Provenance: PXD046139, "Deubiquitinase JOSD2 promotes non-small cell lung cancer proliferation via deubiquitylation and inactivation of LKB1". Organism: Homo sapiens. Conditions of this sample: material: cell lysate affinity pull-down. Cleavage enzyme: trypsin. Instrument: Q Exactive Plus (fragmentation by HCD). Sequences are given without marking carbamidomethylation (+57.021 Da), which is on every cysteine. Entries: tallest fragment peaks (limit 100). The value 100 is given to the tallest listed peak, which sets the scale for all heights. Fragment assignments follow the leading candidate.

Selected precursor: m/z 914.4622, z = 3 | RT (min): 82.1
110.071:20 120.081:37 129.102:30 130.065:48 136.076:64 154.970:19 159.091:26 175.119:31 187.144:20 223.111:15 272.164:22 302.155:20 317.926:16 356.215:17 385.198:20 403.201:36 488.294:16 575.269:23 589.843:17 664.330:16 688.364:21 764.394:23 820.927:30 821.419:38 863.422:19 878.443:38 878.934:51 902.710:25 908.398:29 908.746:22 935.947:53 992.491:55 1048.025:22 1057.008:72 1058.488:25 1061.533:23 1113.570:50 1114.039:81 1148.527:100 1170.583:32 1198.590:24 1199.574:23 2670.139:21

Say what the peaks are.
110.071	imm(H)
175.119	y1
187.144	a2
272.164	b3
302.155	GML internal
403.201	b4
688.364	y6
820.927	y14²⁺
878.443	y15²⁺
935.947	y16²⁺
992.491	y17²⁺
1057.008	y18²⁺
1061.533	y9
1113.570	y19²⁺
1170.583	b11-H2O
1198.590	y10

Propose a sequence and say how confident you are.
ITGMLLEIDN[Deamidated]SELLHMLESPESLR (prob. 95%)

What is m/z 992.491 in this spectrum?
m/z 992.491 is labelled y17²⁺, which refers to the last 17 residues (IDNSELLHMLESPESLR), charge 2+.